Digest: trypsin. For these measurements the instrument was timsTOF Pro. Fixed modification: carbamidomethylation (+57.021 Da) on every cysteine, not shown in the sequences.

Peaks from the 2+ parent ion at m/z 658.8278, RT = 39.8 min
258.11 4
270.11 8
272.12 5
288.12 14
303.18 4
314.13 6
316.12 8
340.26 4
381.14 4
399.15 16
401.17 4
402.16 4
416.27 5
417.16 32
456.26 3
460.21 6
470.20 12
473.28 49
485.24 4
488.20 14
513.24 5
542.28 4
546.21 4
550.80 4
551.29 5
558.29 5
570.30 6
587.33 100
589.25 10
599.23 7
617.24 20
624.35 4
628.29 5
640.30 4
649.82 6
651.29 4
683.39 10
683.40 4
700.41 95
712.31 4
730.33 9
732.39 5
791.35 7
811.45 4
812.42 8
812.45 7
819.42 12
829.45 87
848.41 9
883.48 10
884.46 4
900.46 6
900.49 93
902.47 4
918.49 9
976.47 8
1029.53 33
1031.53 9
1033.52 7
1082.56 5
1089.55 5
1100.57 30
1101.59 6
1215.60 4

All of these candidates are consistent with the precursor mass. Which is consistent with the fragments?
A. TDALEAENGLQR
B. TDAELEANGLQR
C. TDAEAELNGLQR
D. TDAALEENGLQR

Final answer: C, TDAEAELNGLQR. Ion matches (b and y): 9 for A, 11 for B, 15 for C and 9 for D.

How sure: secure
Assigned peaks: 587.33: y5 | 700.41: y6 | 900.49: y8 | 829.45: y7 | 473.28: y4 | 1029.53: y9 | 417.16: b4 | 1100.57: y10 | 617.24: b6 | 399.15: b4-H2O | 288.12: b3 | 488.20: b5 | 683.39: y6-NH3 | 730.33: b7 | 316.12: int(DAE) | 812.42: y7-NH3 | 270.11: b3-H2O | 599.23: b6-H2O | 570.30: y5-NH3 | 649.82: precursor-H2O++ | 460.21: a5 | 1082.56: y10-H2O | 272.12: int(AEA) | 416.27: y3 | 303.18: y2 | 712.31: b7-H2O | 1215.60: y11 | 401.17: int(AEAE) | 456.26: y4-NH3